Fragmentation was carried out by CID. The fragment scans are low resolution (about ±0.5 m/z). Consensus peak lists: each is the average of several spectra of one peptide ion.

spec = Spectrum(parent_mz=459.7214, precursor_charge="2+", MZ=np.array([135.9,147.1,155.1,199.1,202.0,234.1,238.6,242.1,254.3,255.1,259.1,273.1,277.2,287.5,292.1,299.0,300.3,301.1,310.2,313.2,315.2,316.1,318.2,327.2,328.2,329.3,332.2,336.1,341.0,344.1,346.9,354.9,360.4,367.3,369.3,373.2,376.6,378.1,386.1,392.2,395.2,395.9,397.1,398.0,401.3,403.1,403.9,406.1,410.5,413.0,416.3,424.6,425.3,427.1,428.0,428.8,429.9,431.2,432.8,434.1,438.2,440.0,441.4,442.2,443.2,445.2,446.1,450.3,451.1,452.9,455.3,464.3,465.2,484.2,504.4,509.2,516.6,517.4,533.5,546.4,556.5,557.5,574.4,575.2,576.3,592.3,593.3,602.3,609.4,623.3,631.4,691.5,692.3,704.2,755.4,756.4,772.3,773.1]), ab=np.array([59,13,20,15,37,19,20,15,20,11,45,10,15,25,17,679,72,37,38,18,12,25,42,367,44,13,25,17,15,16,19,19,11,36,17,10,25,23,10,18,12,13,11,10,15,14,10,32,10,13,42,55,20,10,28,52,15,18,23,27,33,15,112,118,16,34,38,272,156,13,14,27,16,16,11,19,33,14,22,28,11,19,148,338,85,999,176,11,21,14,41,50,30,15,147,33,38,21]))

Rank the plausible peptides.
YYQPGYK - near certain, 99%

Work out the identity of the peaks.
a2 at 299.0; y2 at 310.2; b2 at 327.2; y3 at 367.3; b3-NH3 at 438.2; y4 at 464.3; y5-H2O at 574.4; y5 at 592.3; y5 iso1 at 593.3; b5 at 609.4; y6 at 755.4; y6 iso1 at 756.4; b6 at 772.3

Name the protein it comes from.
ER membrane protein complex subunit 6 (SPCC1020.11c, O59764), residues 74 to 80.

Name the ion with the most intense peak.
m/z 592.3 is assigned as y5, that is, the last 5 residues (QPGYK), charge 1+.

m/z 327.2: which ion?
m/z 327.2: b2, the first 2 residues (YY), charge 1+.